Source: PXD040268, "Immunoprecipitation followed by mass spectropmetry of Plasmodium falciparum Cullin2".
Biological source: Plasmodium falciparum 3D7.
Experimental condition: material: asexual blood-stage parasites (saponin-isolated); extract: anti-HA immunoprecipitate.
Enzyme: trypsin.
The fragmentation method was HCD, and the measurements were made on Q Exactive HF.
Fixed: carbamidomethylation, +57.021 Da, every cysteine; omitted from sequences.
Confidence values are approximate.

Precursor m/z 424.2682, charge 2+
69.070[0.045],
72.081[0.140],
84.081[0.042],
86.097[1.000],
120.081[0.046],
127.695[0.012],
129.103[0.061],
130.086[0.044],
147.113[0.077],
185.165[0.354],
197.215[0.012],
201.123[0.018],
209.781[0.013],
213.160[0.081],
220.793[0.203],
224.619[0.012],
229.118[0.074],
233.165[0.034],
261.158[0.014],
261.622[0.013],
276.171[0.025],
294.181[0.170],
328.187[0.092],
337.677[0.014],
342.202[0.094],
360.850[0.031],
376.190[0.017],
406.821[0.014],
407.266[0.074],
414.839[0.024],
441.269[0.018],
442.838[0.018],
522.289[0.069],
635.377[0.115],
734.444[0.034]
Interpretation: IDIVFLK
Confidence: favoured
Other contenders: IDIVLFK, outside chance
The order of two neighbouring residues is in doubt.
Peak identities, taking the likeliest candidate: 72.081: immonium V, 84.081: immonium K-NH3, 86.097: immonium L/I, 120.081: immonium F, 129.103: y1-H2O+, 130.086: y1-NH3+, 147.113: y1+, 185.165: int(IV-CO), 201.123: a2+, 213.160: int(IV), 229.118: b2+, 233.165: int(FL-CO), 261.158: int(FL), 328.187: int(DIV), 342.202: b3+, 407.266: y3+, 441.269: b4+, 734.444: y6+